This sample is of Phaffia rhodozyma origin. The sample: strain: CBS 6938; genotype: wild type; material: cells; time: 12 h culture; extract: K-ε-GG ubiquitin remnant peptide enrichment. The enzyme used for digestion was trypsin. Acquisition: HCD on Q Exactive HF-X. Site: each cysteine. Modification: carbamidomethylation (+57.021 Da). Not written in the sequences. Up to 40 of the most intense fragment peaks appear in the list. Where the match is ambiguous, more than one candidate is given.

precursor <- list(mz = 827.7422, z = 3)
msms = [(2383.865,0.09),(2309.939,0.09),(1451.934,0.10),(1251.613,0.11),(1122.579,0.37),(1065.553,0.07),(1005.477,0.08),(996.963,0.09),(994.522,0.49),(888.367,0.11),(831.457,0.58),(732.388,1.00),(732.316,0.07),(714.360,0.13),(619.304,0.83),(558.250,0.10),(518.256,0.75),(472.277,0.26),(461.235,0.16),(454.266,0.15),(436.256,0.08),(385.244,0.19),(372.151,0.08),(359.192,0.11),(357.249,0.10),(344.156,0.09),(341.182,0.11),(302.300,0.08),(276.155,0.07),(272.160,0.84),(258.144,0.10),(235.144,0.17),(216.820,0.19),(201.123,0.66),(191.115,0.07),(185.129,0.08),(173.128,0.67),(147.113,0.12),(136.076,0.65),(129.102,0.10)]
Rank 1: TVALSPSTSANSNEGAYVLTGGQEK
Reliability: 0.99
Calculated monoisotopic mass: 2480.2031 Da
Error: +0.7 ppm
Explained intensity: 86%
Backbone bonds with an ion: 15 of 24
Source protein: Serine-threonine kinase receptor-associated protein (A0A0F7STB8)
Precursor neutral mass: 2480.205 Da
Residues the ladder does not order: T1-V2, P6-N13, G22-Q23
Ions assigned:
| m/z | ion |
|---|---|
| 129.10 | y1-H2O |
| 136.08 | Y immonium |
| 147.11 | y1 |
| 173.13 | a2 |
| 185.13 | internal AL |
| 201.12 | b2 |
| 258.14 | y2-H2O |
| 272.16 | b3 |
| 276.16 | y2 |
| 344.16 | internal TGGQ |
| 357.25 | a4 |
| 372.15 | internal NEGA |
| 385.24 | b4 |
| 454.27 | b5-H2O |
| 461.24 | y4 |
| 472.28 | b5 |
| 518.26 | y5 |
| 558.25 | internal PSTSAN |
| 619.30 | y6 |
| 732.39 | y7 |
| 831.46 | y8 |
| 994.52 | y9 |
| 996.96 | y20-NH3++ |
| 1005.48 | y20++ |
| 1065.55 | y10 |
| 1122.58 | y11 |
| 1251.61 | y12 |